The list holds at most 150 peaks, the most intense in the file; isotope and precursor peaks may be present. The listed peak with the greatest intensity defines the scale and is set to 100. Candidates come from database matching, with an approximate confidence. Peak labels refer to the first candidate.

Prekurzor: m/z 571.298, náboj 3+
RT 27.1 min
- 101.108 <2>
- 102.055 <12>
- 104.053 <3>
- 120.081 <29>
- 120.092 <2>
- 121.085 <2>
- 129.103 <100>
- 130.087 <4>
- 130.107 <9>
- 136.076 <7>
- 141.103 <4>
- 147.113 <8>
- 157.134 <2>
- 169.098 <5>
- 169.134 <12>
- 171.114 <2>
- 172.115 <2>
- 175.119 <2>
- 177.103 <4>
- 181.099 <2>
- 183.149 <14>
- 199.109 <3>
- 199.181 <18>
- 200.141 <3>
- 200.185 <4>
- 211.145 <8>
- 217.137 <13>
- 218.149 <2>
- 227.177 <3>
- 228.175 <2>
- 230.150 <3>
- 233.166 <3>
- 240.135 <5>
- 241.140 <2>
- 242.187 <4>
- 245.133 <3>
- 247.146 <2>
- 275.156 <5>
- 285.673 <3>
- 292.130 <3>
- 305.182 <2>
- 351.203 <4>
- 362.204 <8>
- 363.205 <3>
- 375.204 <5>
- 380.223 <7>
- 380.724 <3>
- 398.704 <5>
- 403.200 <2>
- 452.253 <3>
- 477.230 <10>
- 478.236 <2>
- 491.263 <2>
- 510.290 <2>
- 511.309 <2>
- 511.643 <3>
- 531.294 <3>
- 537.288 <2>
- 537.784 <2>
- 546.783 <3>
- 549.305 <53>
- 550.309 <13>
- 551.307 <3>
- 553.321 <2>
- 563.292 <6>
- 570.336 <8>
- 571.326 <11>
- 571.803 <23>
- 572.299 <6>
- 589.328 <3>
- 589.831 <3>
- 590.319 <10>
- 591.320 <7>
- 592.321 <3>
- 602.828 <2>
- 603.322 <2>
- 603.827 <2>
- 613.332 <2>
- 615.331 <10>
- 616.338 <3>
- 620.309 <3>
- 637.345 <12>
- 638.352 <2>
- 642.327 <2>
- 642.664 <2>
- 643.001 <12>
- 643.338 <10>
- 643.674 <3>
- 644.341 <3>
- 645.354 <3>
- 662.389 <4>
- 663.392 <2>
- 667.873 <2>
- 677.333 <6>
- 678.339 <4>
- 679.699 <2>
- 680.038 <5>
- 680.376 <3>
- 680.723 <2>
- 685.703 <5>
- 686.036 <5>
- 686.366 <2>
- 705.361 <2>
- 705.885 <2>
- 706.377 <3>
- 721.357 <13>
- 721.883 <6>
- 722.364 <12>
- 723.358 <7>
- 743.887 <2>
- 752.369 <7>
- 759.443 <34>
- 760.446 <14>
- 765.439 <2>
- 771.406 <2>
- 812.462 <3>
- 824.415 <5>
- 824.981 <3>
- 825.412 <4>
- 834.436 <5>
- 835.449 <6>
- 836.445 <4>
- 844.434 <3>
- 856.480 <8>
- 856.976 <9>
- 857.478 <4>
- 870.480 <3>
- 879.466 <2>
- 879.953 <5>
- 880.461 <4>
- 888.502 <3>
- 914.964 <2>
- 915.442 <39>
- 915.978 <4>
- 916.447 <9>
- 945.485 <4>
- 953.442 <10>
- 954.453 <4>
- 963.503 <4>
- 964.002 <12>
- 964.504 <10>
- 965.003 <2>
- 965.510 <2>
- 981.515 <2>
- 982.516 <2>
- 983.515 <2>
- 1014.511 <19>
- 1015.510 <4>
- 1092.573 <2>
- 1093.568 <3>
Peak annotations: [(147.113, "y1 +K"), (351.203, "y3 +GF"), (452.253, "y4 +T"), (549.305, "y5 +P"), (275.156, "y5 2+"), (662.389, "y6 +L"), (759.443, "y7 +P"), (380.223, "y7 2+"), (1092.573, "y10 +GFE"), (200.141, "b2 +AK"), (491.263, "b4 +YQ"), (620.309, "b5 +E"), (677.333, "b6 +G"), (953.442, "b8 +FE"), (477.230, "b8 2+"), (129.103, "y1-H2O"), (130.087, "y1-NH3"), (531.294, "y5-H2O"), (645.354, "y6-NH3"), (870.480, "y8-H2O"), (403.200, "internal PTGF"), (613.332, "internal PLPTGF"), (101.108, "Imm-K"), (102.055, "Imm-E"), (120.081, "Imm-F"), (136.076, "Imm-Y"), (121.085, "Imm-F iso1"), (130.107, "y1-H2O iso1"), (380.724, "y7 2+ iso1"), (550.309, "y5 iso1"), (551.307, "y5 iso2"), (663.392, "y6 iso1"), (678.339, "b6 iso1"), (760.446, "y7 iso1"), (954.453, "b8 iso1"), (1093.568, "y10 iso1")]
Matches:
1. AKYQEGFEPLPTGFK (near certain, 99%)
Mods: none
Elemental formula: C81H118N18O23
Calculated mass: 1710.8617 Da
Share of listed intensity explained: 39%
Cleavages seen: 10 of 14
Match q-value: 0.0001
Organism: Methanococcus maripaludis
Measured neutral mass: 1710.872 Da
Residues the ladder does not order: A1-K2, Y3-Q4, F7-E8, G13-F14
Another precursor seems to contribute: LLKPAAFEKGDKFIMLDGSAK (4+), giving y2 218.149, b2 227.177, y3 305.182, y4 362.204, y6 590.319, y7 721.357, y8 834.436, y9 981.515

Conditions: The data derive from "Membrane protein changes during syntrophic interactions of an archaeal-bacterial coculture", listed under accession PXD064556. The study's record names Nitratidesulfovibrio vulgaris str. Hildenborough and Methanococcus maripaludis S2. Sample conditions: treatment: monoculture; material: whole cells; medium: CCMA medium, anaerobic, 37 °C; time: stationary phase. For digestion, trypsin was used. The measurements used Orbitrap Exploris 480 as the mass spectrometer and HCD for fragmentation.